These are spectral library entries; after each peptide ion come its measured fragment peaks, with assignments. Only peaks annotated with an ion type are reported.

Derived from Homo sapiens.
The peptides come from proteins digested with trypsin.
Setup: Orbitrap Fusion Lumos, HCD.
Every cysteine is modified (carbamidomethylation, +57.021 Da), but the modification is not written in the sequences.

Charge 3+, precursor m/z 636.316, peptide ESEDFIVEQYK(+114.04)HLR
  593.8217 100 <y(8)++>
  650.3643 77 <y(9)++>
  443.1414 70 <b(4)-H2O>
  1087.5675 67 <y(7)>
  1186.6379 55 <y(8)>
  724.3932 43 <y(10)++ isotope>
  781.9075 41 <y(11)++ isotope>
  667.4069 38 <y(4)>
  723.8972 38 <y(10)++>
  958.5235 36 <y(6)>
  544.2856 36 <y(7)++>
  830.4649 35 <y(5)>
  781.4036 35 <y(11)++>
  425.2680 31 <y(3)>
  175.1187 29 <y(1)>
  263.1018 22 <internal DF>
  199.0714 20 <b(2)-H2O>
  245.0783 20 <internal ED>
  235.1090 19 <internal DF-CO>
  328.1144 19 <b(3)-H2O>
  189.0864 18 <a(2)>
  471.2589 18 <y(6)-NH3++>
  845.9348 18 <y(12)++>
  535.7823 17 <y(7)-NH3++>
  590.2028 17 <b(5)-H2O>
  479.7625 16 <y(6)++>
  217.0797 16 <b(2)>
Estimated confidence: 99%